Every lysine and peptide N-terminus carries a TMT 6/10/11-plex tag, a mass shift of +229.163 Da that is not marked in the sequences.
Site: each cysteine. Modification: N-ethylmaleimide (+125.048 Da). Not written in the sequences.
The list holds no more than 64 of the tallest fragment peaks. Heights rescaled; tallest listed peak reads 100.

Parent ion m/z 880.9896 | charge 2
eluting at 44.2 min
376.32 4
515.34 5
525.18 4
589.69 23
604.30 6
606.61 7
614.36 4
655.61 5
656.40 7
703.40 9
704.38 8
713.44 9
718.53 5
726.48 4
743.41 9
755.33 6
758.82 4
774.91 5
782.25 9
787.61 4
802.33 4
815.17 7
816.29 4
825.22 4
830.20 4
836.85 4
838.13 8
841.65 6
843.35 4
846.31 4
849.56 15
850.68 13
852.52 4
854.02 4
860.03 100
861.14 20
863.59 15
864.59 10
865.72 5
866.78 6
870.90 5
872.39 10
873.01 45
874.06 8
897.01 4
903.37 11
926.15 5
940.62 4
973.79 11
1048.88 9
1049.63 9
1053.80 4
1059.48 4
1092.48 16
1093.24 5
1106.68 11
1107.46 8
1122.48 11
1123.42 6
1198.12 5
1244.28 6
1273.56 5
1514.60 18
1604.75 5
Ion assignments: 376.32 -> y1 | 703.40 -> y3 | 1106.68 -> y7 | 655.61 -> b4
Peptide matches:
1) NVLVSSNDCVK, 90%
Elemental formula: C70[13C]8H131N17[15N]2O24S; Calculated mass: 1759.9544 Da; Mass error: +5.8 ppm; Intensity explained: 5%; Bonds covered: 3 of 10; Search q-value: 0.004; Protein's organism: Mus musculus; Measured neutral mass: 1759.965 Da; Residues whose order the peaks leave open: N1-V4, S5-D8, C9-V10

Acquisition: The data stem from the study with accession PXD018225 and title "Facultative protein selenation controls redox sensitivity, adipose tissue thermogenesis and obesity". The sample is from Mus musculus. The study developed a mass spectrometric method to detect selenium incorporated into proteins in place of sulfur, focusing on thermogenic adipose tissue in mice. It examined facultative selenocysteine incorporation at cysteine sites such as UCP1 C253 and the effect of dietary selenium supplementation. Proteolytic enzyme: trypsin. Instrument used: LTQ Orbitrap Velos. Fragmentation used: CID. Low-resolution MS/MS; allow 0.5 m/z on fragment masses.